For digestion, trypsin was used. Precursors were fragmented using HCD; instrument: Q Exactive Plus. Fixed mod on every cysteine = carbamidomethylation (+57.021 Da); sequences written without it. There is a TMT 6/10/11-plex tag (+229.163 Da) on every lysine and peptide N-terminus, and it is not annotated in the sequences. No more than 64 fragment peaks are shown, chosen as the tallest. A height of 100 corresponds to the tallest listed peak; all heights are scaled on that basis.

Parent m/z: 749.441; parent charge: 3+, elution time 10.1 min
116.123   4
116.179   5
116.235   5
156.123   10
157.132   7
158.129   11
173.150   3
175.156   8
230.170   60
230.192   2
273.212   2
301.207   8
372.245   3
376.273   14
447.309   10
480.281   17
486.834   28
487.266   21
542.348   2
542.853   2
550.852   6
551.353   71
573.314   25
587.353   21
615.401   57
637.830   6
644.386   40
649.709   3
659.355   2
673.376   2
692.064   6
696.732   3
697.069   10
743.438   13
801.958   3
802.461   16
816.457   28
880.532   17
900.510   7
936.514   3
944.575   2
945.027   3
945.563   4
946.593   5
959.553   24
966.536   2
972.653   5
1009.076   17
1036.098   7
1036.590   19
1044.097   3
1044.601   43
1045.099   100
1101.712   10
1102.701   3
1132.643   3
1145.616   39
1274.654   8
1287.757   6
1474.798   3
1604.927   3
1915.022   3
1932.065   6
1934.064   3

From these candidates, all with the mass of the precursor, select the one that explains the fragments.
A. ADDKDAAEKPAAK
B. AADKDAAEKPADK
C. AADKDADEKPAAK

It's C: AADKDADEKPAAK.

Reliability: 99%
Ions assigned: tag ion = 230.170, a1 = 273.212, b1 = 301.207, b2 = 372.245, y1 = 376.273, y2 = 447.309, b5²⁺ = 480.281, y5²⁺ = 486.834, b3 = 487.266, y6-H2O²⁺ = 542.348, y6-NH3²⁺ = 542.853, y6²⁺ = 551.353, b7²⁺ = 573.314, y10³⁺ = 587.353, y4 = 615.401, b8²⁺ = 637.830, y8²⁺ = 644.386, internal ADKD = 659.355, parent-H2O³⁺ = 743.438, b9²⁺ = 816.457, y10²⁺ = 880.532, b11²⁺ = 900.510, b5 = 959.553, y5 = 972.653, y6 = 1101.712, b7 = 1145.616, b8 = 1274.654, y8 = 1287.757